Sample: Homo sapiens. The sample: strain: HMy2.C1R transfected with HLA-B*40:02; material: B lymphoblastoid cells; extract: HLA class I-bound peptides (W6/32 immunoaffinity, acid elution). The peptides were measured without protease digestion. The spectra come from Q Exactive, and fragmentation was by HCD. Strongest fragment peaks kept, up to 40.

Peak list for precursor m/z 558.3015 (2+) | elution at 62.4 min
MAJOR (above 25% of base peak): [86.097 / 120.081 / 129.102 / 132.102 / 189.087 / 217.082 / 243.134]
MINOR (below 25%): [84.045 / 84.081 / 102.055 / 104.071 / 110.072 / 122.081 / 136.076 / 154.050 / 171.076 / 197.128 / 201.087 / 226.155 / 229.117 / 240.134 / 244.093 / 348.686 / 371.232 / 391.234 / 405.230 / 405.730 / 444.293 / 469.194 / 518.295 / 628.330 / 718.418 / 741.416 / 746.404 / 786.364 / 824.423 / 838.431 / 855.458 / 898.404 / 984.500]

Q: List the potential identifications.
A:
1. KELQELNEL, probability 0.99

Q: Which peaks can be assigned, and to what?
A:
mz,ion
84.045,imm(E-H2O)
84.081,imm(K-NH3)
86.097,imm(L/I)
102.055,imm(E)
132.102,y1
240.134,b2-H2O
243.134,y2-H2O
371.232,b3
628.330,b5
741.416,b6
838.431,b7-NH3
855.458,b7
984.500,b8

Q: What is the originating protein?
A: Zinc finger CCCH domain-containing protein 15 (ZC3H15, Q8WU90), residues 76 to 84.

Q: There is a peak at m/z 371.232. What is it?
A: The peak at m/z 371.232 comes from b3, that is, the first 3 residues (KEL), charge 1+.

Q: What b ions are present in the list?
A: b3, b5, b6, b7 and b8.